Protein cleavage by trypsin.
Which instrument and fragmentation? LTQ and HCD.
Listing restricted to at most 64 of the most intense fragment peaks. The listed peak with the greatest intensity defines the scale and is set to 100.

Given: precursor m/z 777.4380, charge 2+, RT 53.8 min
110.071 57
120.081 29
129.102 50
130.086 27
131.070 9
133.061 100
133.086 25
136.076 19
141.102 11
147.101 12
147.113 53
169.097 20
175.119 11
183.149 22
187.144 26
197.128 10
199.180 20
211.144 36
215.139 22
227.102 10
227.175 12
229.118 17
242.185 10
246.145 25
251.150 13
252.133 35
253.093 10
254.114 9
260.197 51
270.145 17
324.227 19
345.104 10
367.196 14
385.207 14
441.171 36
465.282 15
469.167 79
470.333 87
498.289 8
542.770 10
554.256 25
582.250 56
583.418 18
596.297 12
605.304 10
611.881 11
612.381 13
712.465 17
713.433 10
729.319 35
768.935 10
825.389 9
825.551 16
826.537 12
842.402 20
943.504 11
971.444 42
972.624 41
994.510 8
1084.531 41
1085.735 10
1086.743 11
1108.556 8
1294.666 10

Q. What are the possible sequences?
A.
- DTDHLFIELPLLK (90%)

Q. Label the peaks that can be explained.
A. 110.07 -> H immonium; 120.08 -> F immonium; 129.10 -> y1-H2O; 130.09 -> y1-NH3; 147.11 -> y1; 183.15 -> internal-LP-CO; 199.18 -> internal-LL-CO; 211.14 -> internal-LP; 227.18 -> internal-LL; 242.19 -> y2-H2O; 251.15 -> internal-HL; 253.09 -> internal-DH; 260.20 -> y2; 324.23 -> internal-LPL; 441.17 -> a4; 469.17 -> b4; 470.33 -> y4; 542.77 -> b9²⁺; 554.26 -> a5; 582.25 -> b5; 583.42 -> y5; 611.88 -> y10²⁺; 612.38 -> y10²⁺ iso1; 712.47 -> y6; 729.32 -> b6; 825.55 -> y7; 842.40 -> b7; 971.44 -> b8; 1084.53 -> b9; 1294.67 -> b11